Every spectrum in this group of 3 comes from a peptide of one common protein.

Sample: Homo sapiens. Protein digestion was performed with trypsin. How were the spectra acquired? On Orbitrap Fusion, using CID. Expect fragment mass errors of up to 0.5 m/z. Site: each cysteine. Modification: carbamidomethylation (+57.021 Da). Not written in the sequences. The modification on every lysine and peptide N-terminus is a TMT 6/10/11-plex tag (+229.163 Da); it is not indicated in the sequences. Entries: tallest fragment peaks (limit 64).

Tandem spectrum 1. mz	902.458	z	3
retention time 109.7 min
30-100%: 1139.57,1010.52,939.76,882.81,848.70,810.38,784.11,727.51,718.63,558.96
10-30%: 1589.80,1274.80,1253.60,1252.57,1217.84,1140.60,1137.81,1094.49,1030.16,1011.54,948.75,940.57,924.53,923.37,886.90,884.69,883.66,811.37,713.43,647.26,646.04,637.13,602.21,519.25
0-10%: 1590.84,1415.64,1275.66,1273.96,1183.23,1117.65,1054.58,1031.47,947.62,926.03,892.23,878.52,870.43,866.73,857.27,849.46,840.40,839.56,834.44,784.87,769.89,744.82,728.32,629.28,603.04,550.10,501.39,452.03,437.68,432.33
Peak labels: 558.96 = b(6)^2+, 848.70 = b(11)^2+, 784.11 = b(10)^2+, 727.51 = b(9)^2+, 1010.52 = y(8), 810.38 = y(6), 939.76 = b(13)-H2O^2+, 1139.57 = y(9), 718.63 = b(9)-H2O^2+, 646.04 = b(8)^2+, 923.37 = y(7), 1030.16 = b(14)^2+, 1140.60 = y(9) 13C, 1137.81 = b(16)^2+, 1094.49 = b(15)^2+, 1252.57 = y(10), 1589.80 = y(13), 1011.54 = y(8) 13C, 948.75 = b(13)^2+, 811.37 = y(6) 13C, 519.25 = y(4), 1253.60 = y(10) 13C, 1217.84 = b(17)^2+, 924.53 = y(7) 13C, 1415.64 = y(11), 1590.84 = y(13) 13C, 452.03 = b(4)^2+, 501.39 = b(5)^2+, 892.23 = b(12)^2+, 839.56 = b(11)-H2O^2+, 629.28 = y(5)-H2O, 432.33 = y(3)
First choice: KNSNVDSSYLESLYQSCPR
P(correct): 99%

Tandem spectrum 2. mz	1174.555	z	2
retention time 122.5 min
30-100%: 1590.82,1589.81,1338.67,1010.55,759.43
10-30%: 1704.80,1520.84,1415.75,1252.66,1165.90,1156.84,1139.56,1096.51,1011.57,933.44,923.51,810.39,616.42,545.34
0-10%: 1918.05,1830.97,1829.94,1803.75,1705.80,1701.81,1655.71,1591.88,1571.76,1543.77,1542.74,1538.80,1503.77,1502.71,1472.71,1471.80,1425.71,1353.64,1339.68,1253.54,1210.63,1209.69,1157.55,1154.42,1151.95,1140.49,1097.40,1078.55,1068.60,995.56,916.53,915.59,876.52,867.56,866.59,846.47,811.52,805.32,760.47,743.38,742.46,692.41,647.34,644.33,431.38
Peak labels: 1589.81 = y(13), 759.43 = b(5), 1010.55 = y(8), 1590.82 = y(13) 13C, 1338.67 = b(10), 1252.66 = y(10), 1704.80 = y(14), 933.44 = b(7), 1165.90 = p-H2O^2+, 1096.51 = b(8), 1139.56 = y(9), 810.39 = y(6), 1011.57 = y(8) 13C, 923.51 = y(7), 1415.75 = y(11), 1520.84 = b(12)-H2O, 545.34 = b(3), 616.42 = a(4), 1502.71 = y(12), 1078.55 = b(8)-H2O, 1209.69 = b(9), 1705.80 = y(14) 13C, 1339.68 = b(10) 13C, 1918.05 = y(16), 742.46 = b(5)-NH3, 1701.81 = b(13), 846.47 = b(6), 1503.77 = y(12) 13C, 1425.71 = b(11), 1829.94 = b(14), 647.34 = y(5), 1538.80 = b(12), 644.33 = b(4), 1830.97 = b(14) 13C, 760.47 = b(5) 13C, 811.52 = y(6) 13C, 1253.54 = y(10) 13C, 1068.60 = a(8), 1571.76 = y(13)-H2O, 915.59 = b(7)-H2O, 1210.63 = b(9) 13C, 1097.40 = b(8) 13C, 1803.75 = y(15), 431.38 = b(2), 1140.49 = y(9) 13C, 743.38 = b(5)-NH3 13C
First choice: NSNVDSSYLESLYQSCPR
P(correct): 99%

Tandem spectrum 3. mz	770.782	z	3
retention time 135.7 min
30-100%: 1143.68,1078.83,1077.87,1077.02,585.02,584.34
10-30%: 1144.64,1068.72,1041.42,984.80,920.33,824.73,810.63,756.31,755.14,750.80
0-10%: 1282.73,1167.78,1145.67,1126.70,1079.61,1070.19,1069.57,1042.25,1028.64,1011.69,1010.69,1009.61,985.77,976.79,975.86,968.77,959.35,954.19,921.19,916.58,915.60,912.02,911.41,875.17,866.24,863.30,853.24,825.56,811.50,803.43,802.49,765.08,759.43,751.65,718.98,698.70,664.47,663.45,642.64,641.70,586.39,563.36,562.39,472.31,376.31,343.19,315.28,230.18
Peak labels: 584.34 = y(5)^2+, 1143.68 = b(8), 1144.64 = b(8) 13C, 984.80 = y(12)^2+, 920.33 = y(11)^2+, 810.63 = y(4), 755.14 = y(8)^2+, 824.73 = b(10)^2+, 750.80 = b(9)^2+, 376.31 = y(1), 663.45 = y(3), 875.17 = b(11)^2+, 765.08 = p-H2O^3+, 802.49 = b(5), 562.39 = y(2), 698.70 = y(7)^2+, 915.60 = b(6), 811.50 = y(4) 13C, 472.31 = b(2), 1028.64 = b(7), 916.58 = b(6) 13C, 343.19 = b(1), 664.47 = y(3) 13C, 586.39 = b(3), 1010.69 = b(7)-H2O, 1167.78 = y(5), 863.30 = y(10)^2+, 803.43 = b(5) 13C, 1282.73 = y(6), 315.28 = a(1)
First choice: IENSELLDKFTWK
P(correct): 99%

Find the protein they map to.
Zinc finger CCCH-type antiviral protein 1 (ZC3HAV1, Q7Z2W4).

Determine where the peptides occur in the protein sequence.
KNSNVDSSYLESLYQSCPR (629-647), NSNVDSSYLESLYQSCPR (630-647), IENSELLDKFTWK (762-774).

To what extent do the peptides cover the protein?
32/902 residues (4%).